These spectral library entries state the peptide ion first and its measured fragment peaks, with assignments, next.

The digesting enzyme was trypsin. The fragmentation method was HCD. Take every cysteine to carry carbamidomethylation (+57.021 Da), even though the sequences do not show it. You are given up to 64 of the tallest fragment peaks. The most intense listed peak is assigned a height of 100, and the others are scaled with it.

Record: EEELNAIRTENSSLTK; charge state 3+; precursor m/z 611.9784
(102.055,47) a1
(110.072,32)
(120.081,27)
(129.066,17)
(129.103,75) y1-H2O
(130.087,37) y1-NH3
(136.076,30)
(147.113,70) y1
(157.097,14)
(157.134,44)
(158.093,15)
(167.082,15)
(169.097,19)
(173.129,13)
(175.119,56)
(185.129,56)
(189.087,27)
(195.077,30)
(197.129,20)
(199.108,20)
(213.087,36)
(215.139,37)
(217.082,34)
(227.103,19)
(230.150,16) y2-H2O
(231.098,39) a2
(241.082,72) b2-H2O
(243.134,26)
(248.161,63) y2
(259.092,16) b2
(325.187,19)
(352.115,16)
(354.141,21)
(361.244,16) y3
(370.125,40) b3-H2O
(475.237,24)
(475.737,78)
(518.276,23) y9^2+
(519.251,22)
(563.305,23)
(574.819,30) y10^2+
(595.357,31)
(610.336,72) y11^2+
(658.846,18) y12-NH3^2+
(663.370,16)
(667.358,100) y12^2+
(673.343,15)
(718.376,20)
(723.369,28)
(723.900,48) y13^2+
(724.366,45)
(782.373,15)
(788.423,44) y14^2+
(835.399,13) b15-H2O^2+
(852.412,17)
(853.413,35)
(856.488,19)
(861.436,31) y8-H2O
(949.458,14)
(950.466,66)
(1008.502,35)
(1037.497,37)
(1086.556,15)
(1108.536,19)
How sure: high

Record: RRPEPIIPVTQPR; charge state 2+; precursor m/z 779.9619
(110.072,2)
(129.102,19)
(130.087,3)
(136.076,3)
(147.113,6)
(157.108,2) y1-H2O
(175.119,7) y1
(187.108,2)
(214.155,3)
(214.705,30)
(217.082,2)
(217.138,4)
(224.140,2)
(226.119,5) internal QP
(242.150,5)
(244.129,2)
(245.132,3)
(254.162,2) y2-H2O
(255.145,2) y2-NH3
(261.156,9)
(269.867,2)
(271.188,6)
(272.172,2) y2
(278.153,6)
(313.209,8) b2
(316.151,4)
(351.204,2)
(377.223,2)
(385.171,7)
(403.182,9)
(404.230,2)
(433.204,2)
(434.208,6)
(452.255,3)
(476.226,3)
(484.242,2)
(502.252,6)
(517.292,2)
(518.229,3)
(519.273,3)
(534.252,8)
(535.255,15)
(539.304,7) b4
(593.300,2)
(692.904,2) b12^2+
(701.911,33) y12^2+
(749.436,2) b6
(749.947,8)
(750.443,15)
(757.951,8)
(758.951,43)
(762.371,3)
(762.941,7)
(770.958,9) p-H2O^2+
(771.449,100) p-NH3^2+
(788.369,2)
(806.455,2)
(903.504,8)
(1020.620,16) y9
(1245.565,2)
(1246.716,19) y11
(1270.739,2)
(1281.404,2)
(1402.827,2) y12
How sure: high

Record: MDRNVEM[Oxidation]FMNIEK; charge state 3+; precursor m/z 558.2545
(101.071,22)
(102.055,31) imm(E)
(104.053,38) imm(M)
(110.072,22)
(120.081,100) imm(F)
(129.103,71) y1-H2O
(130.086,41) y1-NH3
(136.076,55)
(143.118,8)
(147.113,53) y1
(169.134,9)
(175.119,50)
(183.113,20)
(187.144,19)
(195.077,10)
(198.124,18)
(200.140,34)
(201.124,26)
(203.118,9)
(226.119,95)
(228.135,35)
(229.119,9)
(240.135,23)
(246.091,23)
(258.145,47) y2-H2O
(272.172,26)
(276.155,37) y2
(277.086,9)
(294.650,38)
(297.155,31)
(303.655,12)
(325.187,54)
(357.177,22) internal NIE
(359.172,16) internal MNI
(368.230,9)
(389.240,26) y3
(393.159,36) internal FMN
(396.225,39)
(415.196,16)
(457.251,15)
(474.225,24)
(503.284,36) y4
(514.265,17)
(517.219,62) b4
(531.293,26)
(532.310,19)
(539.742,16)
(588.293,38) a5
(610.764,26)
(614.289,16)
(616.285,48) b5
(632.282,9)
(634.325,40) y5
(645.392,33)
(730.858,9)
(742.371,9)
(745.329,65) b6
(757.277,9)
(761.326,15)
(781.392,52) y6
(864.426,17) y7-CH4SO
(887.516,18)
(892.363,29) b7
(1039.437,9) b8
How sure: high

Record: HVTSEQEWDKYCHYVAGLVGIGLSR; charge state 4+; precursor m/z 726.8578
(110.072,53) imm(H)
(120.081,30)
(129.103,7)
(136.076,53) imm(Y)
(159.092,17) imm(W)
(175.120,19) y1
(201.124,12) internal VT
(209.140,41) a2
(219.150,24)
(237.135,43) b2
(247.145,12)
(270.193,7)
(432.258,35) y4
(545.341,17) y5
(554.257,10) b5
(558.245,37)
(561.329,7)
(567.578,23) b13^3+
(602.364,100) y6
(612.599,12)
(612.936,20)
(621.929,11) b14^3+
(622.267,26)
(645.622,9)
(645.958,12)
(654.954,7) b15^3+
(657.892,8)
(679.339,13)
(682.319,13) b6
(697.639,15) b17^3+
(701.433,44) y7
(704.376,12)
(714.437,8)
(723.380,7)
(745.892,14)
(754.898,9)
(763.481,7)
(766.892,7)
(768.332,11)
(778.406,8)
(779.955,25)
(782.332,19) b12^2+
(793.457,7)
(811.359,28) b7
(815.424,48)
(836.863,10)
(841.858,8) b13-H2O^2+
(850.862,40) b13^2+
(868.950,7)
(871.538,44) y9
(873.450,8)
(932.391,7) b14^2+
(942.575,76) y10
(967.968,7)
(972.486,14)
(983.491,7)
(1008.545,12)
(1037.449,7) b17-NH3^2+
(1041.644,28) y11
(1045.956,8) b17^2+
(1112.464,8) b9
(1119.557,16)
(1204.702,7) y12
(1346.688,7)
How sure: high

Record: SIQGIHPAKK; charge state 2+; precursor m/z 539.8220
(101.072,12) imm(Q)
(110.072,62) imm(H)
(120.081,7)
(128.107,4)
(129.102,34) y1-H2O
(130.086,11) y1-NH3
(147.113,18) y1
(173.129,100) a2
(175.119,35)
(189.087,8)
(198.124,3)
(200.140,3) internal AK
(201.123,16) b2
(207.113,3)
(215.262,30)
(215.276,16)
(217.082,14)
(225.098,4)
(226.119,9)
(233.165,12)
(235.120,3) internal HP
(252.110,15)
(275.208,7) y2
(285.135,9)
(297.192,12) internal PAK
(299.063,3)
(300.062,5)
(303.681,4)
(308.172,4) internal GIH
(312.178,3)
(346.245,4) y3
(380.209,3)
(386.203,4) b4
(391.208,5)
(398.219,9)
(409.182,3)
(409.705,13)
(419.204,12)
(431.252,9) y8-NH3^2+
(436.230,4) internal QGIH
(443.297,43) y4
(466.253,20)
(490.270,14)
(497.320,3)
(523.274,3)
(554.341,12)
(562.345,9)
(567.300,12)
(580.358,8) y5
(618.285,3)
(619.287,9)
(636.346,8) b6
(681.343,40)
(683.383,5)
(715.386,3) b7-H2O
(747.343,4)
(748.347,4)
(750.462,27) y7
(754.420,23)
(818.403,13)
(860.509,9)
(861.501,26) y8-NH3
(878.522,19) y8
(882.479,11)
How sure: high

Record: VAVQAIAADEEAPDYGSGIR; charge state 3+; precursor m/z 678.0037
(102.055,14) imm(E)
(110.072,4)
(129.102,6)
(136.076,6) imm(Y)
(141.102,3)
(143.118,4) a2
(171.113,9) b2
(173.128,4)
(175.119,14) y1
(185.092,8) internal PD-CO
(185.129,4) internal AI
(187.072,3) internal AD
(197.129,3)
(213.087,19) internal PD
(214.560,9)
(214.572,5)
(228.134,6) internal VQ
(241.082,5) internal EE-H2O
(242.150,3)
(245.077,10) internal DE
(258.108,6) internal AAD
(259.093,5) internal EE
(270.181,3) b3
(299.171,9) internal AVQ
(313.187,5) internal QAI
(345.225,3) y3
(353.181,3)
(355.234,3)
(356.109,3) internal DEE-H2O
(367.197,3)
(370.208,15) internal AVQA
(374.119,7) internal DEE
(387.150,4) internal AADE
(398.241,4) b4
(412.255,3) internal VQAI
(423.709,3) y8-H2O^2+
(424.255,3)
(432.256,5) y4
(432.714,29) y8^2+
(445.156,3) internal ADEE
(466.265,4)
(469.277,16) b5
(483.292,12)
(489.278,22) y5
(512.289,3)
(516.193,6)
(540.314,3)
(554.327,6)
(582.360,14) b6
(613.342,3)
(625.367,3)
(652.341,58) y6
(653.399,7) b7
(724.435,3) b8
(751.410,3)
(767.367,29) y7
(839.462,5) b9
(846.413,3) y8-H2O
(847.400,4) y8-NH3
(864.420,100) y8
(935.458,15) y9
(968.505,5) b10
(1064.500,6) y10
(1103.558,4)
How sure: high